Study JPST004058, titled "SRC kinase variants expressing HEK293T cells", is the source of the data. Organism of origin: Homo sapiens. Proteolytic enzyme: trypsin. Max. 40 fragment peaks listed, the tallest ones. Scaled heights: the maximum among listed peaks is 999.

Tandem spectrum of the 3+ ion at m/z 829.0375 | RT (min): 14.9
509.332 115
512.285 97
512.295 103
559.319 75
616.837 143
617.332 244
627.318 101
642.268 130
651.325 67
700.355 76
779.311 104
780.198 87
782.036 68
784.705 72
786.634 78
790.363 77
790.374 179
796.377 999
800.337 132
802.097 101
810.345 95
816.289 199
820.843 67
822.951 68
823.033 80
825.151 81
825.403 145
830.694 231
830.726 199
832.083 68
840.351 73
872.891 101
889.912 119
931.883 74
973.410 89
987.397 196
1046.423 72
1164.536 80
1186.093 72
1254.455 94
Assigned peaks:
796.38  precursor-H3PO4+++
987.40  b16++
616.84  b10++
509.33  b4+
512.30  y4+
627.32  y5+
823.03  precursor-H2O+++
559.32  b9++
840.35  y7-NH3+
Possible identities:
- RVPRPPEREDS[Phospho]DNDDDTHVR (prob. 0.85)
- something unlisted (prob. 0.15)
Monoisotopic mass: 2484.0779 Da
Precursor error: +5.1 ppm
Matched intensity: 36%
Cleavages seen: 5 of 19
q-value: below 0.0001
From protein: Insulin receptor substrate 4 (IRS4, O14654)
Location: 1221-1240
Protein's organism: Homo sapiens
Order not shown by the fragments: R1-R4, P5-E9, S11-D15, T17-R20